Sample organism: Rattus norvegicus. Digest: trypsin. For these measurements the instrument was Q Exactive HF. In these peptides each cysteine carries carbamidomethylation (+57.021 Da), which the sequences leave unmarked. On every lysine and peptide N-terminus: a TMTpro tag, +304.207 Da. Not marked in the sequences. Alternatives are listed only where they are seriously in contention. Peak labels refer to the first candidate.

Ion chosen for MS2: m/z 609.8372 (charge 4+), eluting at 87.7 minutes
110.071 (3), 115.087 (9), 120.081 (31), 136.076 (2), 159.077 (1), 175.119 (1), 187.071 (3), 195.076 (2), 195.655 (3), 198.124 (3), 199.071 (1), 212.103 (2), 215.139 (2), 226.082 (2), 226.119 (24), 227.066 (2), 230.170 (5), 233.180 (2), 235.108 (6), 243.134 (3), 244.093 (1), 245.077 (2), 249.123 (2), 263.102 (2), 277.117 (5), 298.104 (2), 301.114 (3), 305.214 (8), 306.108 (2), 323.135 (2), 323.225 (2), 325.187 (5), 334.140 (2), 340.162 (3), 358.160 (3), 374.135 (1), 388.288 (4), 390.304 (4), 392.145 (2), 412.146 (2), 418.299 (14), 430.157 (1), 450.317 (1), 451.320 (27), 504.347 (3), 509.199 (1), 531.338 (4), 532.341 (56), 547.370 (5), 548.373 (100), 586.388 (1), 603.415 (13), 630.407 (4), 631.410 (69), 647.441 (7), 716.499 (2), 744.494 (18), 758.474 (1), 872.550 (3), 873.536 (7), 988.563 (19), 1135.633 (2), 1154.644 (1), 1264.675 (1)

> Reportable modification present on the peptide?
No.

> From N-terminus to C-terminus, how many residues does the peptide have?
Length: 16 residues.

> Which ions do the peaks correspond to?
120.081 (imm(F)), 159.077 (int. EG-CO), 187.071 (int. EG), 198.124 (int. PQ-CO), 212.103 (int. NP), 215.139 (int. LE-CO), 226.082 (int. EN-H2O), 226.119 (int. PQ), 227.066 (int. ED-H2O), 235.108 (int. DF-CO), 243.134 (int. LE), 244.093 (int. EN), 245.077 (int. ED), 249.123 (int. FE-CO), 263.102 (int. DF), 277.117 (int. FE), 301.114 (int. GEN), 305.214 (intact tag), 325.187 (int. PQV), 334.140 (int. FEG), 340.162 (int. NPQ), 358.160 (int. LED), 374.135 (int. EDF-H2O), 390.304 (a1), 392.145 (int. EDF), 418.299 (b1), 430.157 (int. EGEN), 451.320 (y1), 504.347 (a2), 532.341 (b2), 548.373 (y2), 603.415 (a3), 631.410 (b3), 647.441 (y3), 716.499 (a4), 744.494 (b4), 758.474 (y4-NH3), 872.550 (y5), 873.536 (b5), 988.563 (b6), 1135.633 (b7), 1154.644 (y8-H2O), 1264.675 (b8)

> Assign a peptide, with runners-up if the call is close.
INVLEDFEGENPQVPK
Match confidence: almost certain

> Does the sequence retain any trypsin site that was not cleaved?
No site was missed.

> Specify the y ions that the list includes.
y1, y2, y3 and y5.

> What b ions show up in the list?
b1, b2, b3, b4, b5, b6, b7 and b8.